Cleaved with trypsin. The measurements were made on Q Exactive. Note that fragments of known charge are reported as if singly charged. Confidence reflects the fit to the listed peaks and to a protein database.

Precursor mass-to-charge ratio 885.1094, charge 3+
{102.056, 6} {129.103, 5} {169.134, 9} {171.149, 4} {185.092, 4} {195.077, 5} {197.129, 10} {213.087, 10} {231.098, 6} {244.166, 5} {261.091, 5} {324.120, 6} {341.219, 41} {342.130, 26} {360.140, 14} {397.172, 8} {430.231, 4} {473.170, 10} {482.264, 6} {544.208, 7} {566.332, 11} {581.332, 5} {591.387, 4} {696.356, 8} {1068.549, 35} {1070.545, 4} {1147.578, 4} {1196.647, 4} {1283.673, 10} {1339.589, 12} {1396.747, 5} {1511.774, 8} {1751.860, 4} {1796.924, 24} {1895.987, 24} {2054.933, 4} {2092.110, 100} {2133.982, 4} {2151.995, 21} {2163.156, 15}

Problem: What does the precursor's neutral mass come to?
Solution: First m/z − 1.00728, then × 3: 2652.306 Da.

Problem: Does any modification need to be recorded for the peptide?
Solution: No, nothing to report.

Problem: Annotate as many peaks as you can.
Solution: 244.17 [y2], 341.22 [y3], 566.33 [y5], 1068.55 [y10], 1196.65 [y11], 1283.67 [y12], 1396.75 [y13], 1511.77 [y14], 1796.92 [y17], 1895.99 [y18], 2092.11 [y20], 2163.16 [y21], 231.10 [b2], 360.14 [b3], 129.10 [y1-H2O], 213.09 [b2-H2O], 342.13 [b3-H2O], 473.17 [b4-H2O], 544.21 [b5-H2O], 102.06 [a1], 169.13 [internal-PV-CO], 197.13 [internal-PV], 261.09 [internal-EM], 482.26 [internal-PVVGE], 581.33 [internal-PVVGEV]

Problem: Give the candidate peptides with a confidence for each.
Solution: ETEMAPVVGEVDISKPGQGYPQPPK
ID confidence: near certain

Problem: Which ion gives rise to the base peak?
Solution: m/z 2092.110: y20, the last 20 residues (PVVGEVDISKPGQGYPQPPK), charge 1+.

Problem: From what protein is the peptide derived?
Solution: Uncharacterized protein (10C8.470, Q587E8), residues 15 to 39.

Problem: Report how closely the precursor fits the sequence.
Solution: The calculated m/z is 885.1108, so the error is -1.6 ppm.